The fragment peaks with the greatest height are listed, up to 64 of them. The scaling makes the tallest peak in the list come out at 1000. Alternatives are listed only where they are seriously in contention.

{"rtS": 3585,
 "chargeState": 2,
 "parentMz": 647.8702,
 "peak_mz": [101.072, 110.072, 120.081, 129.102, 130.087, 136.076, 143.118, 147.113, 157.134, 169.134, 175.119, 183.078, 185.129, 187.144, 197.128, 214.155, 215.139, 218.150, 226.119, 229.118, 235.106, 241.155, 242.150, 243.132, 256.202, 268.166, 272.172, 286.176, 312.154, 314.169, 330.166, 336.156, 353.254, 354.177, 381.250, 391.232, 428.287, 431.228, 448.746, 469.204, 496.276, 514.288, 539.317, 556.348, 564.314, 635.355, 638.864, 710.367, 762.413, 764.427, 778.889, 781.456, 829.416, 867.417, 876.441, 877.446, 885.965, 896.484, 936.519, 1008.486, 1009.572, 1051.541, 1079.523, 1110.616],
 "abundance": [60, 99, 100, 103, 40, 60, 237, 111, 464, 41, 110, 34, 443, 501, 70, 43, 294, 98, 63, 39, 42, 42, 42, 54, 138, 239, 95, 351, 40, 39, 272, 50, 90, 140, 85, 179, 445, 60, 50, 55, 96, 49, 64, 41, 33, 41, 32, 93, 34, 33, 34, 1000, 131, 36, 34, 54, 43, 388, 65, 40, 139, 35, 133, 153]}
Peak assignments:
- 147.113: y1
- 218.150: y2
- 428.287: y4
- 556.348: y5
- 781.456: y7
- 391.232: y7^2
- 896.484: y8
- 448.746: y8^2
- 1009.572: y9
- 1110.616: y10
- 185.129: b2
- 286.176: b3
- 514.288: b5
- 129.102: y1-18
- 130.087: y1-17
- 539.317: y5-17
- 764.427: y7-17
- 268.166: b3-18
- 381.250: b4-18
- 496.276: b5-18
- 157.134: a2
- 638.864: precursor-18^2
- 187.144: LT-28 internal
- 197.128: LT-18 internal
- 215.139: LT internal
- 226.119: PQ internal
- 229.118: LD internal
- 312.154: TLD-18 internal
- 330.166: TLD internal
- 354.177: PQQ internal
- 469.204: DPQQ internal
- 564.314: PQQPL internal
- 635.355: PQQPLA internal
- 101.072: Imm-Q
Call: ALTLDPQQPLAK - tentative, 60%; ALTLDPQQPIAK - doubtful, 35%
Observed mass: 1293.726 Da

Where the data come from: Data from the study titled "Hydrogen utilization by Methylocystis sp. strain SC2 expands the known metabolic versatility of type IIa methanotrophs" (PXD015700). The sample material stems from Methylocystis hydrogenophila. The study tests whether the type IIa methanotroph Methylocystis sp. strain SC2 can use hydrogen together with methane to raise biomass and protein yield. Cultures were grown at different CH4/O2 ratios with or without added H2, and their proteomes were compared by label-free proteomics. Sample details: strain: SC2; material: cells. Enzyme: trypsin. Run on Q Exactive.